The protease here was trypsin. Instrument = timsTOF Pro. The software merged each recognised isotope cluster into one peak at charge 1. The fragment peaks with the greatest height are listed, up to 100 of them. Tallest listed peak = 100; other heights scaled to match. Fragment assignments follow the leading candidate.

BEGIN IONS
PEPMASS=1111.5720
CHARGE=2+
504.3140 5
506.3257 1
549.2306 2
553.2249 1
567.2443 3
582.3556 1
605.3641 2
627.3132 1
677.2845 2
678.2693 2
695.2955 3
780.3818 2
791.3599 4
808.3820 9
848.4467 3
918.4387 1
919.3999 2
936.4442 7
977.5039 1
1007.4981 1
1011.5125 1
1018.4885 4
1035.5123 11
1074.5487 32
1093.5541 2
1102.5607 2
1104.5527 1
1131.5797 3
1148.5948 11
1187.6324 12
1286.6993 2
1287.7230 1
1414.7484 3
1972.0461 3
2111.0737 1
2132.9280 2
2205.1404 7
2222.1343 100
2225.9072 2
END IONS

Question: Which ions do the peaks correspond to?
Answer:
504.3140 y4
549.2306 b5-H2O
567.2443 b5
605.3641 y5
677.2845 b6-H2O
678.2693 b6-NH3
695.2955 b6
791.3599 b7-NH3
808.3820 b7
848.4467 y8
918.4387 b8-H2O
919.3999 b8-NH3
936.4442 b8
977.5039 y9
1018.4885 b9-NH3
1035.5123 b9
1074.5487 y10
1102.5607 precursor-H2O++
1131.5797 b10-NH3
1148.5948 b10
1187.6324 y11
1286.6993 y12
1414.7484 y13
1972.0461 y18
2222.1343 precursor

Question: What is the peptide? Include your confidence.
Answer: YSTNTQIQVLPEGGETPIFK 99%

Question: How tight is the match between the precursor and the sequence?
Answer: The m/z calculates to 1111.5706, so the error is +1.3 ppm.

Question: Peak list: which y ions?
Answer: y4, y5, y8, y9, y10, y11, y12, y13 and y18.